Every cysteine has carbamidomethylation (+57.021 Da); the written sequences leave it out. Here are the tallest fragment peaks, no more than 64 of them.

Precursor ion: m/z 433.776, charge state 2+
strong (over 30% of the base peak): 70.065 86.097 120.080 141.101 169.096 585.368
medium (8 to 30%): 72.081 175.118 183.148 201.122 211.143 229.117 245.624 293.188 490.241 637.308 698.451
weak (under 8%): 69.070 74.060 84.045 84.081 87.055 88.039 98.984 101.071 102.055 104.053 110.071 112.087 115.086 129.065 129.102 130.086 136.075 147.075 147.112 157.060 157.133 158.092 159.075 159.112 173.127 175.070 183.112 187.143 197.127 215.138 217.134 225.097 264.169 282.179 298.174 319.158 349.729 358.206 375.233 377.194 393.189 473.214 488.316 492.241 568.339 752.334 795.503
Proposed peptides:
  APLPLSLR [very high]
PTMs: none; Calculated monoisotopic mass: 865.5385 Da; Explained intensity: 66%; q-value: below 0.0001; From protein: Myosin-10-like (myh14, A0A671X9Y8); Observed mass: 865.537 Da; Residues the ladder does not order: S6-L7
Fragment annotation: 70.065 -> Imm-P | 86.097 -> Imm-L/I | 112.087 -> Imm-R-17 | 141.101 -> a2 | 158.092 -> y1-17 | 169.096 -> b2 | 173.127 -> LS-28 internal | 175.118 -> y1 | 183.112 -> LS-18 internal | 183.148 -> PL-28 internal | 201.122 -> LS internal | 211.143 -> PL internal | 264.169 -> b3-18 | 282.179 -> b3 | 293.188 -> y5^2 | 298.174 -> PLS internal | 349.729 -> y6^2 | 358.206 -> y3-17 | 375.233 -> y3 | 488.316 -> y4 | 568.339 -> y5-17 | 585.368 -> y5 | 698.451 -> y6 | 795.503 -> y7

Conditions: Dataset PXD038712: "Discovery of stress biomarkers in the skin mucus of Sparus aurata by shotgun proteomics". Organism(s): Sparus aurata. Proteolysis: trypsin. The mass spectrometer was Q Exactive.